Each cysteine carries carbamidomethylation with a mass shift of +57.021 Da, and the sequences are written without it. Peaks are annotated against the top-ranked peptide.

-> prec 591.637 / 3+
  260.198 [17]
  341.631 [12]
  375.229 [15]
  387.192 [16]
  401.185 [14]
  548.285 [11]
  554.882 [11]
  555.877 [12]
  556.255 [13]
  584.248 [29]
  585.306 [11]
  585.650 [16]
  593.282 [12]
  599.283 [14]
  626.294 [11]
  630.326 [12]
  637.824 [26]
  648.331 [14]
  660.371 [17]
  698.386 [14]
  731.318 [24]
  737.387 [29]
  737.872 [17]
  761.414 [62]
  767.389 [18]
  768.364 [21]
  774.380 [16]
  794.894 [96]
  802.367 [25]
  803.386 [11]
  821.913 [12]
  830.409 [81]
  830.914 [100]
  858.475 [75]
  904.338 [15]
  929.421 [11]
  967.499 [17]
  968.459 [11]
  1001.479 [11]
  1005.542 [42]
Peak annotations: y2 = 260.198 | y3 = 375.229 | b4 = 387.192 | int. WVD = 401.185 | int. PTWVD = 599.283 | y5 = 660.371 | y12^2+ = 737.387 | y6 = 761.414 | b7 = 768.364 | y13^2+ = 794.894 | y14-NH3^2+ = 821.913 | y14^2+ = 830.409 | y14^2+ isotope = 830.914 | y7 = 858.475 | y8 = 1005.542
Interpretation: LADSIMHFPTWVDLK
How sure: 99%
Chemical formula: C83H125N19O22S
Calculated mass: 1771.8967 Da
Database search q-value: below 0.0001
Precursor neutral mass: 1771.889 Da

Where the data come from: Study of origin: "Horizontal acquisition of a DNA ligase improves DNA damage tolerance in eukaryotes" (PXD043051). Derived from Adineta vaga. Conditions of this sample: material: whole animal soluble protein extract. Digestion: trypsin. The measurements were made on timsTOF Pro.